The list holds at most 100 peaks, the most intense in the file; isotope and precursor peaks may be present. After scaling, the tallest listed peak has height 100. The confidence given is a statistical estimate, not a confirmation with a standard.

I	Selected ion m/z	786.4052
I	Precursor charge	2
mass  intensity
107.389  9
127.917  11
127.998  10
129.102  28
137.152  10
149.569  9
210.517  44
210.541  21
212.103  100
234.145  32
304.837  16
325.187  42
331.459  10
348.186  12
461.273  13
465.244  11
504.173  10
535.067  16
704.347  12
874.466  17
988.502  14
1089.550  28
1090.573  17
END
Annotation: [(234.15, "y2+"), (348.19, "y3+"), (461.27, "y4+"), (704.35, "y6+"), (874.47, "y8+"), (988.50, "y9+"), (1089.55, "y10+"), (129.10, "y1-H2O+"), (465.24, "b5-H2O+"), (325.19, "internal PNL")]
Proposed peptide: GTPNLTNGLDQLNSK
Chance of being right: 99%
Competing matches: n/a
Calculated mass: 1570.7951 Da
Error: +0.5 ppm
Matched intensity: 42%
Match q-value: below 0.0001
From protein: Uncharacterized protein YhgE (yhgE, P32399)
Residues whose order the peaks leave open: G1-L5, G8-L9, D10-Q11, S14-K15

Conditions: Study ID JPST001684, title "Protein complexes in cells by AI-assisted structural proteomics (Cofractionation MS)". The analysed material came from Bacillus subtilis subsp. subtilis str. 168. Sample conditions: strain: 168. Cleaved with trypsin. The spectra were recorded on Q Exactive.